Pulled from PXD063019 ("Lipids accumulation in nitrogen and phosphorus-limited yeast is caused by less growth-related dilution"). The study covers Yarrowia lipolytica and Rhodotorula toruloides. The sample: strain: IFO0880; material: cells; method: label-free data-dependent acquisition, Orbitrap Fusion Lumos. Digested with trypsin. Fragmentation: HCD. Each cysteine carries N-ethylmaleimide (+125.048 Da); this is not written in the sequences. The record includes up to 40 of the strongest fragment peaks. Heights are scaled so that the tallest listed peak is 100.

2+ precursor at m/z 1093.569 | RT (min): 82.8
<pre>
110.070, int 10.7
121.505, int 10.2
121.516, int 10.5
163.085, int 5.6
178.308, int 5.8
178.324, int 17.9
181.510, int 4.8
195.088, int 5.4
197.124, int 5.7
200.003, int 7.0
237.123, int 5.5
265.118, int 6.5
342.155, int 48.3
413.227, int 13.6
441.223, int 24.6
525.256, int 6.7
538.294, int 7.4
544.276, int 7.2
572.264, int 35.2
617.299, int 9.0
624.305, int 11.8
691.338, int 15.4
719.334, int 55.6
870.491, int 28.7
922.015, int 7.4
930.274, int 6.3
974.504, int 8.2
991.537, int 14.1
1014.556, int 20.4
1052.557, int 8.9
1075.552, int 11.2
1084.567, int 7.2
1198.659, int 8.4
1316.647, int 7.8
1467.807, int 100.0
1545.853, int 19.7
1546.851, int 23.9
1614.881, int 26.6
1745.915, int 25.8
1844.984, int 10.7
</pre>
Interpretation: FGHVMFPTATNLPALELAEK 0.90
Modified residues: none | Chemical formula: C101H156N24O28S | Theoretical neutral mass: 2185.1242 Da | Backbone bonds with an ion: 7 of 19 | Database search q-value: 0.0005 | Stretches of unproven order: F1-G2, P7-A9, T10-L12, P13-K20
What each peak is: 1467.807 -> y14 | 719.334 -> b6 | 342.155 -> b3 | 572.264 -> b5 | 870.491 -> y8 | 1614.881 -> y15 | 1745.915 -> y16 | 441.223 -> b4 | 691.338 -> a6 | 991.537 -> y18^2 | 413.227 -> a4 | 110.070 -> imm. H | 1844.984 -> y17 | 1198.659 -> y11 | 1316.647 -> b12 | 1084.567 -> parent-H2O^2 | 195.088 -> internal-GH